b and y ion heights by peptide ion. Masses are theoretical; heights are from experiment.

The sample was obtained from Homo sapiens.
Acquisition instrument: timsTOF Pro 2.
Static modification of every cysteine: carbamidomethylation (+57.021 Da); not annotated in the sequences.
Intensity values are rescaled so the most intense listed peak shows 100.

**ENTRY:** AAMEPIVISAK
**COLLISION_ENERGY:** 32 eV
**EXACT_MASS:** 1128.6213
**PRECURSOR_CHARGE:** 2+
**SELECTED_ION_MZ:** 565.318
mass/charge | RA | ion
218.150 | 20 | y2
274.122 | 17 | b3
305.182 | 12 | y3
403.165 | 29 | b4
418.266 | 21 | y4
517.334 | 38 | y5
630.419 | 14 | y6
727.471 | 100 | y7
825.454 | 15 | b8
856.514 | 52 | y8
987.554 | 12 | y9
END

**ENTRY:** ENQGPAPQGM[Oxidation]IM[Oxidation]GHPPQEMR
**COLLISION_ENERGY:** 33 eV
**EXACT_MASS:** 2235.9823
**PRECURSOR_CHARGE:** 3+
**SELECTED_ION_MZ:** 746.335
mass/charge | RA | ion
372.151 | 44 | b3
429.173 | 78 | b4
447.716 | 100 | y7^2
597.263 | 7 | b6
606.287 | 74 | y10^2
757.366 | 64 | y6
772.344 | 69 | y13^2
789.345 | 56 | b15^2
820.871 | 88 | y14^2
894.425 | 40 | y7
904.916 | 67 | y16^2
933.426 | 50 | y17^2
966.422 | 50 | b18^2
END

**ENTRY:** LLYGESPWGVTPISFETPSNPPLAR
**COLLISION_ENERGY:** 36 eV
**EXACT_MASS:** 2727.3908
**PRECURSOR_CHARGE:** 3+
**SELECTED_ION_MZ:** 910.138
mass/charge | RA | ion
227.175 | 47 | b2
246.156 | 48 | y2
390.239 | 43 | b3
426.240 | 100 | y8^2
476.764 | 61 | y9^2
553.346 | 41 | y5
614.820 | 42 | y11^2
658.336 | 57 | y12^2
663.335 | 43 | b6
667.389 | 4 | y6
754.421 | 47 | y7
763.404 | 45 | y14^2
813.928 | 31 | y15^2
851.473 | 41 | y8
946.467 | 44 | b8
952.521 | 27 | y9
1003.488 | 40 | b9
1033.539 | 39 | y19^2
1081.564 | 48 | y10
1102.557 | 36 | b10
1203.604 | 40 | b11
END

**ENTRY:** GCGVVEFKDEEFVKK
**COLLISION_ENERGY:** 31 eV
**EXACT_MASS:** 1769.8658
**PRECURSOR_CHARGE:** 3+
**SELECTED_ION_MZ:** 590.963
mass/charge | RA | ion
218.059 | 45 | b2
511.779 | 52 | y8^2
521.345 | 25 | y4
585.314 | 29 | y9^2
649.835 | 41 | y10^2
650.387 | 21 | y5
699.369 | 56 | y11^2
748.903 | 41 | y12^2
777.414 | 100 | y13^2
779.430 | 25 | y6
894.457 | 24 | y7
1022.552 | 9 | y8
1169.620 | 21 | y9
END

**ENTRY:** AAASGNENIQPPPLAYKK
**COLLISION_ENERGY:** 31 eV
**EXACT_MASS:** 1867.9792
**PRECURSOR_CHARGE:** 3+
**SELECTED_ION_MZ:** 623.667
mass/charge | RA | ion
275.208 | 73 | y2
301.151 | 36 | b4
408.753 | 36 | y7^2
457.279 | 99 | y8^2
472.215 | 69 | b6
509.308 | 60 | y4
622.392 | 59 | y5
634.872 | 41 | y11^2
715.301 | 34 | b8
719.445 | 38 | y6
784.925 | 45 | y14^2
816.498 | 34 | y7
828.385 | 44 | b9
828.441 | 81 | y15^2
863.960 | 31 | y16^2
899.478 | 53 | y17^2
913.551 | 100 | y8
956.443 | 45 | b10
1041.609 | 35 | y9
END

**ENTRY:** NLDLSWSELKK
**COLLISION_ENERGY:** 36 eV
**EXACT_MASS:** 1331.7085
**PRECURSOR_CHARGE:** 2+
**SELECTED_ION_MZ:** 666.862
mass/charge | RA | ion
343.161 | 81 | b3
517.334 | 69 | y4
543.277 | 6 | b5
604.366 | 80 | y5
790.446 | 100 | y6
877.478 | 83 | y7
990.562 | 45 | y8
1105.589 | 97 | y9
END

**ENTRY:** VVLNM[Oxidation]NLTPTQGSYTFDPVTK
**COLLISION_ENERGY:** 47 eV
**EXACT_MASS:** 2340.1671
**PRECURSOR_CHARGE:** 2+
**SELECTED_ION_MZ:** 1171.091
mass/charge | RA | ion
312.228 | 100 | b3
426.271 | 62 | b4
559.309 | 59 | y5
573.307 | 47 | b5
687.349 | 80 | b6
800.433 | 84 | b7
807.425 | 37 | y7
901.481 | 73 | b8
1227.640 | 70 | b11
1541.748 | 68 | y14
END

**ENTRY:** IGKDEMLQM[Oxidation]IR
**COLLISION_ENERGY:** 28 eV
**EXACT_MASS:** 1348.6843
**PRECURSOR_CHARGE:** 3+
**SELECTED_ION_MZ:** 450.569
mass/charge | RA | ion
288.203 | 100 | y2
435.238 | 45 | y3
543.277 | 49 | b5
563.297 | 61 | y4
618.807 | 74 | y10^2
674.318 | 46 | b6
676.381 | 75 | y5
787.402 | 11 | b7
1051.491 | 47 | y8
END

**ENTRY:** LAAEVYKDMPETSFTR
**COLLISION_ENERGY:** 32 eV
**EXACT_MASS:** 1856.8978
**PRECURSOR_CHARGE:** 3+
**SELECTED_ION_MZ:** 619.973
mass/charge | RA | ion
385.208 | 63 | b4
419.209 | 100 | y7^2
484.277 | 62 | b5
510.267 | 82 | y4
606.290 | 80 | y10^2
611.315 | 65 | y5
674.826 | 55 | b12^2
687.822 | 96 | y11^2
737.356 | 69 | y12^2
740.357 | 52 | y6
801.877 | 85 | y13^2
837.396 | 77 | y14^2
837.410 | 97 | y7
872.914 | 62 | y15^2
890.462 | 49 | b8
968.451 | 59 | y8
1083.478 | 33 | y9
1211.573 | 30 | y10
END

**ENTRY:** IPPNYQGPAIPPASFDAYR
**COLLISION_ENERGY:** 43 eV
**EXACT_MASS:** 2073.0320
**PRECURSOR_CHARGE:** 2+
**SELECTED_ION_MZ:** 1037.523
mass/charge | RA | ion
585.303 | 63 | b5
713.362 | 93 | b6
770.383 | 15 | b7
938.473 | 56 | b9
1023.489 | 100 | y9
1051.557 | 92 | b10
1304.663 | 18 | y12
END